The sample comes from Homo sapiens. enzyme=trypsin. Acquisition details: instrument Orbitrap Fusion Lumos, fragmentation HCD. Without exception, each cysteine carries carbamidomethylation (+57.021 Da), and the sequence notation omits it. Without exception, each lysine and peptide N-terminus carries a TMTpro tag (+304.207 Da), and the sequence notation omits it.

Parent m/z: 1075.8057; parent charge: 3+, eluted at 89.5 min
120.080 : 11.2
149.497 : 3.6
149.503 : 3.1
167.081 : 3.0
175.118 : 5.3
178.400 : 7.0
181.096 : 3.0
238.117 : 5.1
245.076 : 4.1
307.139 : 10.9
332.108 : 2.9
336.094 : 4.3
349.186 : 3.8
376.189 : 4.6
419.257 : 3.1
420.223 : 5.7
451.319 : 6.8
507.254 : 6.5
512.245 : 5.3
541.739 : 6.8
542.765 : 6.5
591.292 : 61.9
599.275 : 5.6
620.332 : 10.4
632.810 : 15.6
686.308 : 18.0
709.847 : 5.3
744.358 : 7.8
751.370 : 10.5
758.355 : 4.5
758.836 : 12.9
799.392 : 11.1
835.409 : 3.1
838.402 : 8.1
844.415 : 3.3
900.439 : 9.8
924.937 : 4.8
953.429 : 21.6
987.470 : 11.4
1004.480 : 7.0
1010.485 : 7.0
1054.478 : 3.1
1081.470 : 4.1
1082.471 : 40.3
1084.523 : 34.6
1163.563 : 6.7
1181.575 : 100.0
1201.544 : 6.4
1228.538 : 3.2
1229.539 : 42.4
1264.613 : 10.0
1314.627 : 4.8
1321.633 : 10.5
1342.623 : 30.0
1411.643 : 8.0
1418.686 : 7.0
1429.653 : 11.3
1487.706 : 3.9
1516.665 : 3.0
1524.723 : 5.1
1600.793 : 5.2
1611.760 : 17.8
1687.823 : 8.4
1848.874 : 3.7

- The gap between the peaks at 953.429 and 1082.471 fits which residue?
  It works out to 129.042, which fits glutamate (E) (residue mass 129.043).

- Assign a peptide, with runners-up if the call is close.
  NSNMSDEFISLS(ph)PGT(ph)PPSTLSSSSYR [probable]

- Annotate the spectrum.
  120.080  imm F
175.118  y(1)
245.076  internal DE
332.108  internal SDE
336.094  internal PGT(ph)
419.257  b(1)
512.245  y(4)
542.765  y(10) 2+
591.292  y(11) 2+
599.275  y(5)
620.332  b(3)
632.810  y(12)-H3PO4 2+
686.308  y(6)
709.847  y(14)-H3PO4 2+
751.370  b(4)
758.836  y(14) 2+
799.392  y(7)
838.402  b(5)
900.439  y(8)
953.429  b(6)
987.470  y(9)
1054.478  a(7)
1082.471  b(7)
1084.523  y(10)
1163.563  y(11)-H2O
1181.575  y(11)
1201.544  a(8)
1229.539  b(8)
1264.613  y(12)-H3PO4
1314.627  a(9)
1321.633  y(13)-H3PO4
1342.623  b(9)
1411.643  b(10)-H2O
1418.686  y(14)-H3PO4
1429.653  b(10)
1516.665  y(14)
1524.723  b(11)-H2O
1611.760  b(12)-H3PO4

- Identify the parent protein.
  BRCA1-associated RING domain protein 1 (BARD1, Q99728), residues 380 to 405.

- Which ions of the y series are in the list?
  y1, y4, y5, y6, y7, y8, y9, y10, y11 and y14.

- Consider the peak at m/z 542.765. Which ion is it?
  The signal at m/z 542.765 corresponds to y(10) 2+, namely the last 10 residues (PSTLSSSSYR), charge 2+.

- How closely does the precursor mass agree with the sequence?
  That is an error of +0.2 ppm, since the calculated m/z is 1075.8055.